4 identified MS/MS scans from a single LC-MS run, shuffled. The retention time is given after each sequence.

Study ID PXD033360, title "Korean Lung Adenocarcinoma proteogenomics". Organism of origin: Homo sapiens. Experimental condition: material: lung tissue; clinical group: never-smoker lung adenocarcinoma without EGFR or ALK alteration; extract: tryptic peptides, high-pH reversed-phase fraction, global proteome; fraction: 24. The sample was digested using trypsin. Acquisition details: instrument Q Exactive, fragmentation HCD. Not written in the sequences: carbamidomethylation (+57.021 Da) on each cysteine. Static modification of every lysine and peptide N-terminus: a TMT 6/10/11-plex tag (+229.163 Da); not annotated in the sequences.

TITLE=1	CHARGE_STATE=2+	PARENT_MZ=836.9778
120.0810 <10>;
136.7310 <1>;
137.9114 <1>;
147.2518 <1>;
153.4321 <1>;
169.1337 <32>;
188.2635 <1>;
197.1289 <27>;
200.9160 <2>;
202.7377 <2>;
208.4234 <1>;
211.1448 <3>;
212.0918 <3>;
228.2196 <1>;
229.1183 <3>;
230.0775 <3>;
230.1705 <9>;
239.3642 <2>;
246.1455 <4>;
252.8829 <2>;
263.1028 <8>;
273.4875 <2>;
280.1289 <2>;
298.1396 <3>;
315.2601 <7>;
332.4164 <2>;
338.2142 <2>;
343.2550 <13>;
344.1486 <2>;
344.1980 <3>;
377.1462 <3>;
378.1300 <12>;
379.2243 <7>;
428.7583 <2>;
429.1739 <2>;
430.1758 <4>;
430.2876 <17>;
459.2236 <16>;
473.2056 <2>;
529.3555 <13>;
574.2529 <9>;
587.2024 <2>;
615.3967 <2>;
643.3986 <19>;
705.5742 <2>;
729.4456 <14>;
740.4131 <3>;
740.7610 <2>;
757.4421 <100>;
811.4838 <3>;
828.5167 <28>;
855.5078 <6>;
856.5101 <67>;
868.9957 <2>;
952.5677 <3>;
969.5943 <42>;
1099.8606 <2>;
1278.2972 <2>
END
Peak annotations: 246.1455: y2 +NL, 343.2550: b1 +I, 430.2876: b2 +S, 529.3555: b3 +V, 643.3986: b4 +N, 757.4421: b5 +N, 856.5101: b6 +V, 969.5943: b7 +L, 229.1183: y2-NH3, 344.1486: y3-NH3, 740.4131: b5-NH3, 952.5677: b7-NH3, 315.2601: a1, 729.4456: a5, 828.5167: a6, 169.1337: int(PV-CO), 197.1289: int(PV), 211.1448: int(LP), 230.0775: int(DN), 263.1028: int(FD), 344.1980: int(PVF), 377.1462: int(FDN), 459.2236: int(PVFD), 120.0810: Imm-F, 230.1705: whole tag
Putative peptide: ISVNNVLPVFDNL (99%)
Elution time: 181.4 minutes

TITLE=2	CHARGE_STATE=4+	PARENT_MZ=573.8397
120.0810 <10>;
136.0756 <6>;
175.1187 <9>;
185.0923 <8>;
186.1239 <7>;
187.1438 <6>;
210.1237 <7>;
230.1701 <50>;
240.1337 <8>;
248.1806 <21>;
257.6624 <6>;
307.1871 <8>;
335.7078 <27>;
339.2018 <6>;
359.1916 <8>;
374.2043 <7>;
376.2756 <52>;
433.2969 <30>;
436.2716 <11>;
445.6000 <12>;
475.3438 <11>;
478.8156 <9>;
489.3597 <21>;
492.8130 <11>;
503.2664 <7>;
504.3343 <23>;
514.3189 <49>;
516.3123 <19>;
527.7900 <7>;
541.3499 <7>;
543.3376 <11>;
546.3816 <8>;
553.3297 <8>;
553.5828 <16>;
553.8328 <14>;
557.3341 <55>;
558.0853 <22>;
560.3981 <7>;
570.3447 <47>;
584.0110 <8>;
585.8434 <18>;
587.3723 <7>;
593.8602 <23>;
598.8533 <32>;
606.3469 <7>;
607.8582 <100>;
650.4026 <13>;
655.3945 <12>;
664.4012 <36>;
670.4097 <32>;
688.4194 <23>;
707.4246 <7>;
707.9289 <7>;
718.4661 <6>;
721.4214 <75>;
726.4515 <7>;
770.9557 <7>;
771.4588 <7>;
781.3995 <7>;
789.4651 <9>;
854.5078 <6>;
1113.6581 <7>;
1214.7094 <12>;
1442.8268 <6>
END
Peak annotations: 376.2756: y1 +K, 433.2969: y2 +G, 504.3343: y3 +A, 436.2716: b5(2+), 492.8130: b6(2+) +L, 1113.6581: b7 +E, 557.3341: b7(2+), 1214.7094: b8 +T, 607.8582: b8(2+), 664.4012: b9(2+) +I, 721.4214: b10(2+) +N, 770.9557: b11(2+) +V, 587.3723: y4-CH4SO, 688.4194: y5-CH4SO, 516.3123: b2-NH3, 307.1871: b3-NH3(2+), 726.4515: b4-NH3, 854.5078: b5-NH3, 598.8533: b8-H2O(2+), 655.3945: b9-H2O(2+), 339.2018: int(PLQ), 120.0810: Imm-F, 230.1701: whole tag, 771.4588: b11(2+)+i
Putative peptide: FRPLQLETINVTM(ox)AGK (90%)
Elution time: 140.2 minutes

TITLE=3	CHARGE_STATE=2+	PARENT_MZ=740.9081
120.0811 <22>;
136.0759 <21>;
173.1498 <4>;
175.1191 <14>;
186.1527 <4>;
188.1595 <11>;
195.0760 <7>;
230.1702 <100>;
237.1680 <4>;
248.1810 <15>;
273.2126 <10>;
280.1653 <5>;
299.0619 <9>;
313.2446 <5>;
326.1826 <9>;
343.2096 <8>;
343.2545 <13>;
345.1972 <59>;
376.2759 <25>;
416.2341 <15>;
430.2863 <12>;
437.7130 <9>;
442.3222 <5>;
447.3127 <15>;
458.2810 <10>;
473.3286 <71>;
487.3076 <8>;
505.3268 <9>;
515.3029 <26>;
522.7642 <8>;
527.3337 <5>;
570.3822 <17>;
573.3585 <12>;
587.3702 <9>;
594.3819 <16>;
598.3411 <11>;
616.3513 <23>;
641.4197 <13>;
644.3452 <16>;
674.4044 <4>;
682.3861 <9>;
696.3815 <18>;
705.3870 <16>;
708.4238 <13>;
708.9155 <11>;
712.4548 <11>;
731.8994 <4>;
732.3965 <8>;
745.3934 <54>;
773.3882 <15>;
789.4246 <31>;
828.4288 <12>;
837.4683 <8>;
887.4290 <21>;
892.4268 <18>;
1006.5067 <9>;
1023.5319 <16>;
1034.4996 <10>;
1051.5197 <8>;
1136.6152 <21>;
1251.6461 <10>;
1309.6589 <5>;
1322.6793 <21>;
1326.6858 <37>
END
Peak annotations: 447.3127: y2 +KA, 594.3819: y3 +F, 708.4238: y4 +N, 837.4683: y5 +E, 1023.5319: y7 +GE, 1136.6152: y8 +L, 345.1972: b1 +D, 458.2810: b2 +L, 515.3029: b3 +G, 644.3452: b4 +E, 773.3882: b5 +E, 887.4290: b6 +N, 1034.4996: b7 +F, 696.3815: b8(2+) +K, 1006.5067: y7-NH3, 430.2863: a2, 487.3076: a3, 616.3513: a4, 745.3934: a5, 731.8994: parent-H2O(2+), 732.3965: parent-NH3(2+), 120.0811: Imm-F, 230.1702: whole tag
Putative peptide: DLGEENFKA (99%)
Elution time: 132.3 minutes

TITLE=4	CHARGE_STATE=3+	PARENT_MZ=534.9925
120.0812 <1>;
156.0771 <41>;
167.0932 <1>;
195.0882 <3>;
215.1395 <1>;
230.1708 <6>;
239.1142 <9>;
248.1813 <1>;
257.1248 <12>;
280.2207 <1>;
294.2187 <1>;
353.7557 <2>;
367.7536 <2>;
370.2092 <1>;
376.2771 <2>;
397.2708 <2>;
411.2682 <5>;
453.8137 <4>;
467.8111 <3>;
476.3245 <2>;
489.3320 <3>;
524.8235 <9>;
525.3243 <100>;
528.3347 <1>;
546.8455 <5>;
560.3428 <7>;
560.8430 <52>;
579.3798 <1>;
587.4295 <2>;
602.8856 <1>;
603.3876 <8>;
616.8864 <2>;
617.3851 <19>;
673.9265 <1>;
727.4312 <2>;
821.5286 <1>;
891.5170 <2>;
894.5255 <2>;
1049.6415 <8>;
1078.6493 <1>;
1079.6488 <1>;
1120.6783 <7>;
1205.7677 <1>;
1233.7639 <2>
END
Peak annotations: 156.0771: y1 +H, 257.1248: y2 +T, 370.2092: y3 +I, 587.4295: b1 +K, 294.2187: b1(2+), 367.7536: b2(2+) +F, 821.5286: b3 +S, 411.2682: b3(2+), 467.8111: b4(2+) +L, 1049.6415: b5 +D, 525.3243: b5(2+), 1120.6783: b6 +A, 560.8430: b6(2+), 1233.7639: b7 +L, 617.3851: b7(2+), 673.9265: b8(2+) +I, 239.1142: y2-H2O, 1205.7677: a7, 215.1395: int(IT), 120.0812: Imm-F, 230.1708: whole tag
Putative peptide: KFSLDALITH (99%)
Elution time: 156.0 minutes